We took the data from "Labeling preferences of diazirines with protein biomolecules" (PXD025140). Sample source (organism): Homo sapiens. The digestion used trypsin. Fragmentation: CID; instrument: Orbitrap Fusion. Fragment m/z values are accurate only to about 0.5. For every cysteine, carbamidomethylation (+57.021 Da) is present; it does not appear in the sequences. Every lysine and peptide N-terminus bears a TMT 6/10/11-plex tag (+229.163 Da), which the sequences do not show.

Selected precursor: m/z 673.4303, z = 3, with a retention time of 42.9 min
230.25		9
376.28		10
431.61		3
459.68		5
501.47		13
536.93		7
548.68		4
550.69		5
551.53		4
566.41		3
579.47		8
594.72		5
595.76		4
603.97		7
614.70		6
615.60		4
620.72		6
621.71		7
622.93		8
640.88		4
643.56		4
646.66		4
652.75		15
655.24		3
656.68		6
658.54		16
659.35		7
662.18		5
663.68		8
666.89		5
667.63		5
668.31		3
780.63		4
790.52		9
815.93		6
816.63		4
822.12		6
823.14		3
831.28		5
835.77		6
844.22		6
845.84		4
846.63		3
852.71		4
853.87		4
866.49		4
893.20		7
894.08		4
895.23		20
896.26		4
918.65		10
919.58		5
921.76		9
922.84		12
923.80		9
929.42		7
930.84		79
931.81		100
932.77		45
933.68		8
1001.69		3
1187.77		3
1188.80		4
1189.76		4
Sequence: GTAKANVGAGKK (good)
Mods: only the fixed ones | Formula: C78[13C]16H164N20[15N]4O23 | Theoretical neutral mass: 2017.2819 Da | Intensity explained: 15% | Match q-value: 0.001 | Protein match: Small ribosomal subunit protein eS24 (RPS24, P62847)
Peaks accounted for: 376.28 [y1], 790.52 [y3], 918.65 [y5], 566.41 [y7++], 780.63 [y9++], 230.25 [b3++], 816.63 [b4], 1001.69 [b6], 501.47 [b6++], 579.47 [b8++], 643.56 [b10++], 822.12 [b11++], 919.58 [y5 iso1]